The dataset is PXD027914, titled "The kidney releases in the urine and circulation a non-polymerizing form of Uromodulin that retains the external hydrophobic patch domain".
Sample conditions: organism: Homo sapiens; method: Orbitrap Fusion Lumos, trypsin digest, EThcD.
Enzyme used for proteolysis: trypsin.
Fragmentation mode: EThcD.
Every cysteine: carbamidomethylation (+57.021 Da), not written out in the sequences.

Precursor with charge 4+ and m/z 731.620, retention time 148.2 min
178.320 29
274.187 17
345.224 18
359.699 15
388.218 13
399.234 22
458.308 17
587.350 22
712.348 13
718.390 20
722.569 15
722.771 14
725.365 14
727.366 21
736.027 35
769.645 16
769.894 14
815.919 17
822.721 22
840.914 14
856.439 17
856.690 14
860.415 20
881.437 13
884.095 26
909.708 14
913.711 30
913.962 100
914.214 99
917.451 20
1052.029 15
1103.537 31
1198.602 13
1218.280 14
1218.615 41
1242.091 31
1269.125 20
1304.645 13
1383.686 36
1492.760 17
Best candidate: LADAHPAEDLLSLEGMDKDLAMELAVR
Certainty: 99%
Mods: none
Elemental formula: C125H207N33O43S2
Share of listed intensity explained: 47%
Cleavages seen: 13 of 26
Residues the ladder does not order: L1-D3, H5-E8, D9-L11, S12-E14, G15-M16, D17-L20
Marked peaks:
y(2)+ 274.187
y(3)+ 345.224
y(4)+ 458.308
y(5)+ 587.350
y(6)+ 718.390
y(6)++ 359.699
z(16)++ 881.437
z(19)++ 1052.029
z(23)++ 1269.125
z(24)++ 1304.645
b(20)+++ 712.348
b(21)++ 1103.537
b(21)+++ 736.027
b(23)+++ 822.721
b(24)+++ 860.415
b(25)+++ 884.095
c(4)+ 388.218
c(14)+ 1492.760
c(16)++ 840.914
c(23)++ 1242.091
c(26)++ 1383.686
parent-NH3++++ 727.366